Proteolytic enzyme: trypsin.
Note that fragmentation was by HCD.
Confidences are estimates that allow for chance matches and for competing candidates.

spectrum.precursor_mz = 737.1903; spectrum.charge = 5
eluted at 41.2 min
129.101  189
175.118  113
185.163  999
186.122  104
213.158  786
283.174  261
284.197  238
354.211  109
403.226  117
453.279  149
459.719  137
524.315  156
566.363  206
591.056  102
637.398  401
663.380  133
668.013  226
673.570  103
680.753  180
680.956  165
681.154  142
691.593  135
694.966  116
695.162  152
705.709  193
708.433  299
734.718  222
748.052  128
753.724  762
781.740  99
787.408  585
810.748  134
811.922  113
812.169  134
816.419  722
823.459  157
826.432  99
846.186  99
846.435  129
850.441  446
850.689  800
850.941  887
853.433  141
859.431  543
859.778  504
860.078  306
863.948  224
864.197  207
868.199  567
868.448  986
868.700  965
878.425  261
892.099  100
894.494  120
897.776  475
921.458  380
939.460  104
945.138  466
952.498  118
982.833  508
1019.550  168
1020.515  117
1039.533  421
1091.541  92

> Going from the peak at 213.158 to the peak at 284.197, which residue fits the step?
The difference is 71.039, which corresponds to alanine (A), residue mass 71.037.

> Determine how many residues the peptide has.
A total of 35 residues.

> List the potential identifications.
IVAPGKGILAADESTGSIAKRLQSIGTENTEENRR (confidence 99%)

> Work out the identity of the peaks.
  175.118 y1
  185.163 a2
  186.122 internal GK
  213.158 b2
  283.174 internal PGK
  284.197 b3
  354.211 internal APGK
  453.279 internal PGKGI
  459.719 y7++
  566.363 b6
  668.013 y17+++
  705.709 y18+++
  734.718 y19+++
  753.724 y20+++
  787.408 y21+++
  816.419 y22+++
  859.431 y23+++
  897.776 y24+++
  921.458 y25+++
  945.138 y26+++
  982.833 y27+++
  1020.515 y28+++
  1039.533 y29+++

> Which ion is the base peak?
Ion: a2. m/z: 185.163. Corresponds to the first 2 residues (IV), charge 1+, minus CO.